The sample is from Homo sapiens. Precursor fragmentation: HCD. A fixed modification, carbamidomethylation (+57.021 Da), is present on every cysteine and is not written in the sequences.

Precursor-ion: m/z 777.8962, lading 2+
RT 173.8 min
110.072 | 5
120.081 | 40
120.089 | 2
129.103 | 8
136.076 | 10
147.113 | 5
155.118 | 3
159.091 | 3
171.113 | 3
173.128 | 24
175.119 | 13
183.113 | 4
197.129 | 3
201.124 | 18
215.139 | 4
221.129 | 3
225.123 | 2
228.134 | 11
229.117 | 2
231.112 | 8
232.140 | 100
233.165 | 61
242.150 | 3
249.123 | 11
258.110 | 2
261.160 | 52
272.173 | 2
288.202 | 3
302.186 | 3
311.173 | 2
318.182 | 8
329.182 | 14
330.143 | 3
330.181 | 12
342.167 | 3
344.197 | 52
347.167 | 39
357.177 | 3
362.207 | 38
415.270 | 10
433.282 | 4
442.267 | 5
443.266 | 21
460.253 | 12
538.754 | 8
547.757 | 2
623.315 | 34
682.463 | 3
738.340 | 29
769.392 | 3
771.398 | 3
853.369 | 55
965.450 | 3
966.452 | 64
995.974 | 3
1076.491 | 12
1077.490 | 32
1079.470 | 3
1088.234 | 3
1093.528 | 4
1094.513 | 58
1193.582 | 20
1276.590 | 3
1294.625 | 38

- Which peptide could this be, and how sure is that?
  {"IFTVQLDDYLN(+0.98)GR": 0.99}

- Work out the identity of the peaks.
    175.119 y_1
  232.140 y_2
  347.167 y_3
  460.253 y_4
  623.315 y_5
  738.340 y_6
  853.369 y_7
  966.452 y_8
  1094.513 y_9
  547.757 y_9(2+)
  1193.582 y_10
  1294.625 y_11
  261.160 b_2
  362.207 b_3
  330.143 y_3-NH3
  1076.491 y_9-H2O
  1077.490 y_9-NH3
  538.754 y_9-H2O(2+)
  344.197 b_3-H2O
  443.266 b_4-H2O
  233.165 a_2
  173.128 internal TV-CO
  183.113 internal TV-H2O
  201.124 internal TV
  221.129 internal FT-CO
  228.134 internal VQ
  229.117 internal LD
  231.112 internal FT-H2O
  242.150 internal QL
  249.123 internal FT
  311.173 internal TVQ-H2O
  329.182 internal TVQ
  357.177 internal QLD
  442.267 internal TVQL
  120.081 imm(F)
  136.076 imm(Y)

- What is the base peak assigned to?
  m/z 232.140 is identified as y_2, representing the last 2 residues (GR), charge 1+.

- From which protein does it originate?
  Gelsolin (GSN, P06396), residues 130 to 142.

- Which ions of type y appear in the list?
  y1, y2, y3, y4, y5, y6, y7, y8, y9, y10 and y11.